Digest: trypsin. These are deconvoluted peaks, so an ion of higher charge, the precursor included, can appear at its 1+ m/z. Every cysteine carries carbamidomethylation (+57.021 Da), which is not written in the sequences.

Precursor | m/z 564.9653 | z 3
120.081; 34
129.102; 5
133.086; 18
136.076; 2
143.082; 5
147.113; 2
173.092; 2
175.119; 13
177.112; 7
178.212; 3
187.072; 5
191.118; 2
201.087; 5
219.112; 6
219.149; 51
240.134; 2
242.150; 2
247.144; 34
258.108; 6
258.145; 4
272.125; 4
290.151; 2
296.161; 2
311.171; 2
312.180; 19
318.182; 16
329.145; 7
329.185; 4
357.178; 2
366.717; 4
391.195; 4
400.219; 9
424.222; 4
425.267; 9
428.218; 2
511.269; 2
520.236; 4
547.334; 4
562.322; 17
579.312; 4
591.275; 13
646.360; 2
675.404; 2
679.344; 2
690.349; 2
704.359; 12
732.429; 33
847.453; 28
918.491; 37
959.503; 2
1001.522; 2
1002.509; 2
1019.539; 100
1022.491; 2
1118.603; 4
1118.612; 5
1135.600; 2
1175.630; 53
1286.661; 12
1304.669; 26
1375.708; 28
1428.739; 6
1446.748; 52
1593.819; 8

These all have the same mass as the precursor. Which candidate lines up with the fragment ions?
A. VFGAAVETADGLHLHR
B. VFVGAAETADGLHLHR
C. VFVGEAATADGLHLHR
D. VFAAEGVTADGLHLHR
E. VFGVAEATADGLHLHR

Option D, VFAAEGVTADGLHLHR. For the b and y ions, the match counts are 13 for A, 13 for B, 13 for C, 18 for D and 13 for E.

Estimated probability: 99%
Fragment ions: {"y1": 175.119, "y2": 312.180, "y3": 425.267, "y4": 562.322, "y5": 675.404, "y6": 732.429, "y6^2": 366.717, "y7": 847.453, "y8": 918.491, "y9": 1019.539, "y10": 1118.603, "y11": 1175.630, "y12": 1304.669, "y13": 1375.708, "y14": 1446.748, "y15": 1593.819, "b2": 247.144, "b3": 318.182, "y9-18": 1001.522, "y9-17": 1002.509, "y11-18^2": 579.312, "y12-18": 1286.661, "y13-18^2": 679.344, "y14-18": 1428.739, "a2": 219.149, "internal-AA": 143.082, "internal-TA": 173.092, "internal-EG": 187.072, "internal-FA-28": 191.118, "internal-AE": 201.087, "internal-FA": 219.112, "internal-GVT-18": 240.134, "internal-AEG": 258.108, "internal-GVT": 258.145, "internal-AAE": 272.125, "internal-FAA": 290.151, "internal-AAEG": 329.145, "internal-GVTA": 329.185, "internal-AEGV": 357.178, "immonium F": 120.081}